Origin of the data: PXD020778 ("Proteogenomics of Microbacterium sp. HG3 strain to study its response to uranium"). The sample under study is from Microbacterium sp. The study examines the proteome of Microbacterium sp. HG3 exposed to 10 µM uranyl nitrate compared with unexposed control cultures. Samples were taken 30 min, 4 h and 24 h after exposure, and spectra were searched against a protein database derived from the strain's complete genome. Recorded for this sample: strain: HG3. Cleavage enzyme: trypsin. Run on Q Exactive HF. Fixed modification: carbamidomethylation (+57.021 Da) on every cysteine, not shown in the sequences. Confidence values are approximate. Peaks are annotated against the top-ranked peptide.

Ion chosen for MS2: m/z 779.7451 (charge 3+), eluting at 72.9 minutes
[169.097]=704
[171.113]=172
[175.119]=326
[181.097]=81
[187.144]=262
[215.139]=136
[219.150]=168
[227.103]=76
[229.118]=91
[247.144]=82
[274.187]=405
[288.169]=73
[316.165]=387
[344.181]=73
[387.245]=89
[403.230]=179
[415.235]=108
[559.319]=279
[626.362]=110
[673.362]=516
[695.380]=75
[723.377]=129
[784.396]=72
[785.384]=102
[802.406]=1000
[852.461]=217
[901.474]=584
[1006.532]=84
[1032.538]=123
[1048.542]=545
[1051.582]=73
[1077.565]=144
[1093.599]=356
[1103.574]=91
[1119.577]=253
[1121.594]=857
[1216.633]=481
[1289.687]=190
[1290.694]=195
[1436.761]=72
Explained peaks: 175.12 (y1+ +R), 274.19 (y2+ +V), 403.23 (y3+ +E), 559.32 (y5+ +GV), 673.36 (y6+ +N), 802.41 (y7+ +E), 901.47 (y8+ +V), 1048.54 (y9+ +F), 1119.58 (y10+ +A), 1216.63 (y11+ +P), 171.11 (b2+ +GL), 626.36 (b6+), 852.46 (b8+ +PE), 1121.59 (b11+ +PTA), 1289.69 (b13+ +PA), 1436.76 (b14+ +F), 784.40 (y7-H2O+), 785.38 (y7-NH3+), 1103.57 (b11-H2O+), 1093.60 (a11+), 169.10 (int. AP), 219.15 (int. FV-CO), 227.10 (int. PE), 229.12 (int. LD), 247.14 (int. FV), 316.17 (int. PAF), 415.24 (int. PAFV), 1290.69 (b13+ 13C)
Suggested sequence: GLLDARPEPTAPAFVENGVEVR
Estimated probability: 99%
Modifications: none; Error: +0.4 ppm; Intensity explained: 87%; Bonds covered: 13 of 21; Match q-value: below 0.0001; Residues whose order the peaks leave open: G1-L2, L3-R6, P7-E8, P9-A11, G18-V19